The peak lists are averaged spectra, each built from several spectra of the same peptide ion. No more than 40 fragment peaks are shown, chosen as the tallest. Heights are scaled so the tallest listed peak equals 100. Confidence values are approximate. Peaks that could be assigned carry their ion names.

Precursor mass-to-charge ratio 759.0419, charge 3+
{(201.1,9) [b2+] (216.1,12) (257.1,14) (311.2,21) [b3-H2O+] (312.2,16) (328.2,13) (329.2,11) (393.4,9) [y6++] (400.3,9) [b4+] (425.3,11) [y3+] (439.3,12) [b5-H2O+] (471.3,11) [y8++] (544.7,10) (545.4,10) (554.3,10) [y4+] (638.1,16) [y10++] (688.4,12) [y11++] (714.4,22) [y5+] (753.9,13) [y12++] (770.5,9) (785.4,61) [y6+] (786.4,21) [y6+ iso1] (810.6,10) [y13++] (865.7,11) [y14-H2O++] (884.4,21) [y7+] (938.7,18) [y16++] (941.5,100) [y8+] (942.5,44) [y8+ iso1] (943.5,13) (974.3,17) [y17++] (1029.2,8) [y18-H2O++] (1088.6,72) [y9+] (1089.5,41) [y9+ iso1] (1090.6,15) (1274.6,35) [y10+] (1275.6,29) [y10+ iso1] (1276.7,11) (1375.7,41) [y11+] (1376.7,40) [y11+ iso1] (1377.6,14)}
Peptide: LSQAGAQLMTWFGVAC(+57.02)ELHR (confidence 0.99)
PTMs: carbamidomethylation on C16; Elemental formula: C100H155N29O28S2; Calculated mass: 2274.1038 Da; Share of listed intensity explained: 83%; Bonds covered: 14 of 19; Protein's organism: Escherichia coli; Order not shown by the fragments: L1-S2, G5-Q7, L18-R20

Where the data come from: The specimen is from Escherichia coli. Frag. method: HCD. MS2 resolution: low (0.5 m/z tolerance).